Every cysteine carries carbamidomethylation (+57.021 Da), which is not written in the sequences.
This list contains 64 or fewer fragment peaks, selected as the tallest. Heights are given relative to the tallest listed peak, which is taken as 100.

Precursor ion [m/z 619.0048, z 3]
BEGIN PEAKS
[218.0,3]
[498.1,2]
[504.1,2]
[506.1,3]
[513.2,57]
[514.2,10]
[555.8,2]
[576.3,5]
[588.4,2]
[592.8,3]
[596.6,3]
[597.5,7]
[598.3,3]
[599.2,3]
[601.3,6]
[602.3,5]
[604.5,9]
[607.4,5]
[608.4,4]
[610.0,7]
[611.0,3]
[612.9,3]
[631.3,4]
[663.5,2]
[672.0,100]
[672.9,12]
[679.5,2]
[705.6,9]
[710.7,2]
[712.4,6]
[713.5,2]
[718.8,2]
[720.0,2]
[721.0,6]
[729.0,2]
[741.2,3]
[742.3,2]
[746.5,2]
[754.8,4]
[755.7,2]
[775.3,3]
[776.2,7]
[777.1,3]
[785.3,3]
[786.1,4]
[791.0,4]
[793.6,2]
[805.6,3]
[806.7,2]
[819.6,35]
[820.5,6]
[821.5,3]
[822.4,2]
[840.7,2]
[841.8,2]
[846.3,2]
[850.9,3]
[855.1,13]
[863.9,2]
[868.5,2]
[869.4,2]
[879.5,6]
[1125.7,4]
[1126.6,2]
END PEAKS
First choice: GRIADLREVVDANVEAK (prob. 0.99)
Mods: none
Formula: C78H135N25O27
Explained intensity: 54%
Bond coverage: 5 of 16
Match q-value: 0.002
Protein's organism: Bacillus subtilis
Annotated peaks: 672.0 is y12²⁺; 513.2 is b5; 819.6 is b15²⁺; 855.1 is b16²⁺; 514.2 is b5 M+1; 705.6 is b13²⁺; 631.3 is y6; 218.0 is y2; 612.9 is b11²⁺

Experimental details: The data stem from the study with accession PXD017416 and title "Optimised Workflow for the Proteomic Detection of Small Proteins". Organism: Bacillus subtilis subsp. subtilis str. 168. Protein cleavage by trypsin. The experiment used CID for fragmentation. The fragment scans are low resolution (about ±0.5 m/z).